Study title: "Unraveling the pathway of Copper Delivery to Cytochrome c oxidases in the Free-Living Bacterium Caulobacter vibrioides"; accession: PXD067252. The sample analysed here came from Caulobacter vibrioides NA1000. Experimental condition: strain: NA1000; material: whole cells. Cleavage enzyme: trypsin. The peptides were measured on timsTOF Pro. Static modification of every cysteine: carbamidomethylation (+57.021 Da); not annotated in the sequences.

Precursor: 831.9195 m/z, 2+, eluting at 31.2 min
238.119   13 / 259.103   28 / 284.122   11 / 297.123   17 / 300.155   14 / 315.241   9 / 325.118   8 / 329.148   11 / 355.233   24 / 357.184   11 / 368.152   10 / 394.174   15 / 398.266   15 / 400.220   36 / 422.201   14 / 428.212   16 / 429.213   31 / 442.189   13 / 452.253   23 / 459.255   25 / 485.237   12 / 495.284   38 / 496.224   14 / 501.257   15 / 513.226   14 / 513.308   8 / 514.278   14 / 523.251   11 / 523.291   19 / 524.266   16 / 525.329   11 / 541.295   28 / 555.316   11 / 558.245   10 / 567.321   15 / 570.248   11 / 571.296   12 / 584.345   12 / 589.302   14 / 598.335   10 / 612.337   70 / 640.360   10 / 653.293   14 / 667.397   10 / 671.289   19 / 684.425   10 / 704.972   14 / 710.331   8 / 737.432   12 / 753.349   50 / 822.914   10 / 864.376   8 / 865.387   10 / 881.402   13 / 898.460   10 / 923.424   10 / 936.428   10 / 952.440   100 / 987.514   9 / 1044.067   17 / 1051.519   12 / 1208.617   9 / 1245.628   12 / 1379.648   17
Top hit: GLIADAAVAQTETQM[+15.9949]K
Confidence: 99%
Modified residues: oxidation on M15
Elemental formula: C69H119N19O26S
Explained intensity: 45%
Bond coverage: 9 of 15
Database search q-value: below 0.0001
Source protein: FAD/FMN-containing dehydrogenase (CCNA_03500, A0A0H3CD86)
Protein positions: 310-325
Taxon: Caulobacter vibrioides
Precursor neutral mass: 1661.824 Da
Order not shown by the fragments: G1-I3, D5-A6, T11-E12, Q14-K16
Assigned peaks: {"int IAD": 300.155, "int ADAA": 329.148, "b(4)": 355.233, "int VAQT": 400.220, "y(3)": 422.201, "b(5)-H2O": 452.253, "y(4)-CH4SO": 459.255, "y(4)": 523.251, "b(6)-H2O": 523.291, "b(6)": 541.295, "b(7)": 612.337, "y(6)": 753.349, "p-H2O 2+": 822.914, "y(7)-NH3": 864.376, "y(7)": 881.402, "y(8)": 952.440, "y(9)-CH4SO": 987.514, "y(9)": 1051.519, "y(13)": 1379.648}